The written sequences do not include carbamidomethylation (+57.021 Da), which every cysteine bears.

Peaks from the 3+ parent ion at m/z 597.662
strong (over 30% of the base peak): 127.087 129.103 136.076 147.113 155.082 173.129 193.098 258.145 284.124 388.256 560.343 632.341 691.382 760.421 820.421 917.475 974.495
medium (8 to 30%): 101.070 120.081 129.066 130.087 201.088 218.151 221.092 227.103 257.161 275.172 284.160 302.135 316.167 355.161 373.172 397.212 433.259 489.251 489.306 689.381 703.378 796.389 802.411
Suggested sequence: KSTPFAAQTVAETAIQK
Reliability: 0.99
Monoisotopic mass: 1789.9574 Da; Share of listed intensity explained: 44%; Bonds covered: 8 of 16; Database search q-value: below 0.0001; Residues the ladder does not order: K1-A6, Q8-V10, T13-A14
Assigned peaks: 101.070: imm. Q | 120.081: imm. F | 129.103: y(1)-H2O | 130.087: y(1)-NH3 | 147.113: y(1) | 257.161: y(2)-H2O | 258.145: y(2)-NH3 | 275.172: y(2) | 284.124: internal-AET-H2O | 302.135: internal-AET | 316.167: internal-PFA | 373.172: internal-AETA | 388.256: y(3) | 397.212: b(4)-NH3 | 560.343: y(5) | 632.341: b(6) | 689.381: y(6) | 703.378: b(7) | 760.421: y(7)
Likely interfering peptide: GYGPEMATGLAK, 2+, precursor 597.80. Ions: 218.151: y(2) | 221.092: b(2) | 489.306: y(5) | 691.382: y(7) | 820.421: y(8) | 917.475: y(9) | 974.495: y(10)

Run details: Sample conditions: material: cell pellet. Cleaved with trypsin. The mass spectrometer was Q Exactive.